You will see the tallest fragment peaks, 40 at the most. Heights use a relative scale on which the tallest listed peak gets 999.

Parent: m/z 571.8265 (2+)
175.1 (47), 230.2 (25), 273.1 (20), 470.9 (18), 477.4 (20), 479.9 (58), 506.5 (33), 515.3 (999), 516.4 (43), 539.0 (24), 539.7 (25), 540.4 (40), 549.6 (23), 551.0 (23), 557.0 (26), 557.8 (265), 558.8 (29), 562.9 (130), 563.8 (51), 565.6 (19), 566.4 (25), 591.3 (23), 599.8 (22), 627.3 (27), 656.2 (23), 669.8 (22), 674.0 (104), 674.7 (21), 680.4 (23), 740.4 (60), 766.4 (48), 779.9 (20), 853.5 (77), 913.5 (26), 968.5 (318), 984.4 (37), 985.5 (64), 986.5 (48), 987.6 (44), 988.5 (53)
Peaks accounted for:
- y1+ +R, 175.1
- y6+, 766.4
- b2+ +(tmt)-FY, 540.4
- b3+ +S, 627.3
- b4+ +L, 740.4
- b5+ +L, 853.5
- b6+ +D, 968.5
- y2-NH3+, 273.1
- precursor-H2O++, 562.9
Best hit: (tmt)-FYSLLDR
How sure: 0.99
Could also be: none
Modified residues: a TMT 6/10/11-plex tag on the N-terminus
Chemical formula: C51[13C]4H84N11[15N]O14
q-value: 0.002
Protein match: Oligophrenin-1 (Ophn1, Q99J31)
Protein's organism: Mus musculus
Residues whose order the peaks leave open: none

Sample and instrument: Sample organism: Mus musculus. The proteins underwent trypsin digestion. For these measurements the instrument was LTQ Orbitrap Velos and fragmentation was done by CID. Expect fragment mass errors of up to 0.5 m/z.